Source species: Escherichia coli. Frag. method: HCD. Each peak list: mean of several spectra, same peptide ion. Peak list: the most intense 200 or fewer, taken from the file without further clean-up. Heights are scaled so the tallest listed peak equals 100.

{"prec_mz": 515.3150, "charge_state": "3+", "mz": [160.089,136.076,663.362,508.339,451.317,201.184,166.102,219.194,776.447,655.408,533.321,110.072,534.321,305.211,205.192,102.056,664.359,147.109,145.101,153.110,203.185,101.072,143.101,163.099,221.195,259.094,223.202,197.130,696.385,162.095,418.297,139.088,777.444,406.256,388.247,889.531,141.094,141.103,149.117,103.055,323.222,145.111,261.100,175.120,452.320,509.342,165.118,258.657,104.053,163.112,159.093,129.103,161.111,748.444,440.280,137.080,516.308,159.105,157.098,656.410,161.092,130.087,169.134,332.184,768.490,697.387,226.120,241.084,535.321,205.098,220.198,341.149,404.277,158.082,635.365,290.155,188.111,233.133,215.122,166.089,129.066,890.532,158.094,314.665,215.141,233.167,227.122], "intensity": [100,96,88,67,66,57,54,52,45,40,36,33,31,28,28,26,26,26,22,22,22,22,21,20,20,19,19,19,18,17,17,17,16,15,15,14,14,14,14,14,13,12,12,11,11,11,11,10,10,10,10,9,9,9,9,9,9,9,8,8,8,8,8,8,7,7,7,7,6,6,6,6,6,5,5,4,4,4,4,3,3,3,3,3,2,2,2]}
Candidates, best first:
- (+304.21)-TQELLFGK(+304.21) | 99%
Molecular formula: C57[13C]14H118N16[15N]2O19
Calculated monoisotopic mass: 1542.9231 Da
Cleavages seen: 6 of 7
Protein's organism: Escherichia coli
Fragment matches:
* 663.362 = b_3
* 508.339 = y_2
* 451.317 = y_1
* 776.447 = b_4
* 655.408 = y_3
* 305.211 = cleaved tag
* 102.056 = Imm-E
* 664.359 = b_3 iso1
* 101.072 = Imm-Q
* 777.444 = b_4 iso1
* 406.256 = b_1
* 889.531 = b_5
* 452.320 = y_1 iso1
* 509.342 = y_2 iso1
* 748.444 = a_4
* 656.410 = y_3 iso1
* 768.490 = y_4
* 635.365 = a_3
* 890.532 = b_5 iso1